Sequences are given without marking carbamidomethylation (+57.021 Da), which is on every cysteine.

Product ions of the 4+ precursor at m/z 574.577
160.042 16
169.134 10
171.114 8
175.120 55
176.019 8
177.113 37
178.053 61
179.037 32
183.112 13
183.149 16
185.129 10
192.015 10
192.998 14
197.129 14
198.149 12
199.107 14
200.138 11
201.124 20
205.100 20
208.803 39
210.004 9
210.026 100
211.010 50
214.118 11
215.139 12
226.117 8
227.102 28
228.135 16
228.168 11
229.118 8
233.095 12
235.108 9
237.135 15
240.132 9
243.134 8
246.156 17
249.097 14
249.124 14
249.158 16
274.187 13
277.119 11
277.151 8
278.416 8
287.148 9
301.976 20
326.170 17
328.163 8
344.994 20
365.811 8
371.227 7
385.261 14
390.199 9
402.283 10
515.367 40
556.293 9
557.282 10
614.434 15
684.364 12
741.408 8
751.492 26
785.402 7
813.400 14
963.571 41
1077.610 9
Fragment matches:
169.134 a2
175.120 y1
197.129 b2
326.170 b3
385.261 y3-NH3
390.199 int. IFE
402.283 y3
515.367 y4
614.434 y5
751.492 y6
963.571 y8
1077.610 y9
Sequence: VPEVKYIFELNPDHVLVKR, very strong
Bonds covered: 9 of 18 | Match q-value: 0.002 | Neutral mass: 2294.279 Da

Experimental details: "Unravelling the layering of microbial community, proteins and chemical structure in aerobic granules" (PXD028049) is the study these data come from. Sample details: organism: microbial community (aerobic granular sludge); extract: cation exchange resin layer extraction, protein. Proteins were subjected to digestion with trypsin. Data were collected on Q Exactive HF.